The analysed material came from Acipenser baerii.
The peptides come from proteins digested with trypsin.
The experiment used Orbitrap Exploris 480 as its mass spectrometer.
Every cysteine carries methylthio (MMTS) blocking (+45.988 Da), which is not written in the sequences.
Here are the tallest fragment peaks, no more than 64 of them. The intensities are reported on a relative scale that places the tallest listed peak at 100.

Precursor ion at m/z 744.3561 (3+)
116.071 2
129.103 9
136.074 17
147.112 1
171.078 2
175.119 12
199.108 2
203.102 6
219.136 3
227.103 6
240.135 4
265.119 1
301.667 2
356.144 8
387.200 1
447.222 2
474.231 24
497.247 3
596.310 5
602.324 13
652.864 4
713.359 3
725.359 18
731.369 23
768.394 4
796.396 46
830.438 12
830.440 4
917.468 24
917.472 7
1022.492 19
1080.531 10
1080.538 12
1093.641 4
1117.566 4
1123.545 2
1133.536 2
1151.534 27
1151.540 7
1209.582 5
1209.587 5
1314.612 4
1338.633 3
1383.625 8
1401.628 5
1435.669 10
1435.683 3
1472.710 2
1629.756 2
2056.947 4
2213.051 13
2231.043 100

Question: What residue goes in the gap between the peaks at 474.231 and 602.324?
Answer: Here the gap is 128.093, a match for lysine (K) with its residue mass of 128.095.

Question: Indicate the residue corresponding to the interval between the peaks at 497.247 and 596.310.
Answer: Between the peaks lies a gap of 99.063, matching valine (V), for which the residue mass is 99.068.

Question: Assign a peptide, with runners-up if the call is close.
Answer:
#1 RPNEVEAPEEYSVEKPSDR [0.99]

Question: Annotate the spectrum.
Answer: 136.07: immonium Y, 175.12: y1, 199.11: internal PE-CO, 227.10: internal PE, 301.67: y5 2+, 356.14: internal PEE, 474.23: y4, 497.25: b4, 596.31: b5, 602.32: y5, 713.36: y6-H2O, 725.36: b6, 731.37: y6, 796.40: b7, 830.44: y7, 917.47: y8, 1022.49: b9, 1080.53: y9, 1123.55: a10, 1151.53: b10, 1209.58: y10, 1383.63: b12-H2O, 1401.63: b12, 1435.67: y12, 2056.95: b18

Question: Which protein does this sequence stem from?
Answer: Intracellular hyaluronan-binding protein 4-like (HABP4, A0AAD8LVU1, Acipenser oxyrinchus), residues 128 to 146.

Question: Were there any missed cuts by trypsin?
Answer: The peptide contains none.

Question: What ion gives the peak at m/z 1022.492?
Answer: What appears at m/z 1022.492 is b9, namely the first 9 residues (RPNEVEAPE), charge 1+.

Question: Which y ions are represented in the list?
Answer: y1, y4, y5, y6, y7, y8, y9, y10 and y12.